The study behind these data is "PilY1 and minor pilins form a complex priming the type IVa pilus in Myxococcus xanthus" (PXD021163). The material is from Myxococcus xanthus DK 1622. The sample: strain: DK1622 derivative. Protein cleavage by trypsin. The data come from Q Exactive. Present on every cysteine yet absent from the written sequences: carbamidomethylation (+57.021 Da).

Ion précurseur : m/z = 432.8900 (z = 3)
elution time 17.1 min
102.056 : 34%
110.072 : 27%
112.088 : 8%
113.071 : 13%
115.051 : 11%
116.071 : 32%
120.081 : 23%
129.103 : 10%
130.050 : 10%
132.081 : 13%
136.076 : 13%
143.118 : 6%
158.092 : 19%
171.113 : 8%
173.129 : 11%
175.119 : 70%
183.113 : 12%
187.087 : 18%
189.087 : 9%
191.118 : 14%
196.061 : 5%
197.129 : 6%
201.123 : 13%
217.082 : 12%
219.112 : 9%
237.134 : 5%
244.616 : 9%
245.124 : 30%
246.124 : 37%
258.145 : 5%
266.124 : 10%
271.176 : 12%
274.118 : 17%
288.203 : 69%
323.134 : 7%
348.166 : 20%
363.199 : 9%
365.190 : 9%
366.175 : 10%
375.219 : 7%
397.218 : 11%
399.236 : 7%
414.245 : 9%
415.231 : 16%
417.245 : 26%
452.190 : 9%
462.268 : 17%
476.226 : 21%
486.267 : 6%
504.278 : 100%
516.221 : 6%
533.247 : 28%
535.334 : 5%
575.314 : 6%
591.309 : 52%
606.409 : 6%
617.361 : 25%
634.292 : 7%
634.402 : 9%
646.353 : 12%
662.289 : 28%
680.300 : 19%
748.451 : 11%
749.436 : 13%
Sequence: EVHQGELSELR
Conf.: 99%
Not ruled out: none
Mods: none | Chemical formula: C54H89N17O20 | Precursor mass error: +0.9 ppm | Bonds covered: 6 of 10 | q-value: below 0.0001 | From protein: Na(+)/H(+) antiporter NhaA 2 (nhaA2, Q1CZI3) | Order not fixed by the main ion series: E1-H3, Q4-E6
Marked peaks:
102.056 : 34% = a1
110.072 : 27% = imm(H)
112.088 : 8% = imm(R-NH3)
113.071 : 13% = none
115.051 : 11% = none
116.071 : 32% = none
120.081 : 23% = none
129.103 : 10% = none
130.050 : 10% = none
132.081 : 13% = none
136.076 : 13% = none
143.118 : 6% = none
158.092 : 19% = y1-NH3
171.113 : 8% = none
173.129 : 11% = none
175.119 : 70% = y1
183.113 : 12% = none
187.087 : 18% = none
189.087 : 9% = internal SE-CO
191.118 : 14% = none
196.061 : 5% = none
197.129 : 6% = none
201.123 : 13% = a2
217.082 : 12% = internal SE
219.112 : 9% = none
237.134 : 5% = internal VH
244.616 : 9% = none
245.124 : 30% = none
246.124 : 37% = none
258.145 : 5% = none
266.124 : 10% = internal HQ
271.176 : 12% = y2-NH3
274.118 : 17% = none
288.203 : 69% = y2
323.134 : 7% = none
348.166 : 20% = b3-H2O
363.199 : 9% = none
365.190 : 9% = y6-NH3^2
366.175 : 10% = b3
375.219 : 7% = none
397.218 : 11% = none
399.236 : 7% = y3-H2O
414.245 : 9% = none
415.231 : 16% = none
417.245 : 26% = y3
452.190 : 9% = internal HQGE
462.268 : 17% = none
476.226 : 21% = b4-H2O
486.267 : 6% = y4-H2O
504.278 : 100% = y4
516.221 : 6% = none
533.247 : 28% = b5-H2O
535.334 : 5% = none
575.314 : 6% = none
591.309 : 52% = none
606.409 : 6% = none
617.361 : 25% = y5
634.292 : 7% = none
634.402 : 9% = none
646.353 : 12% = none
662.289 : 28% = b6-H2O
680.300 : 19% = b6
748.451 : 11% = none
749.436 : 13% = none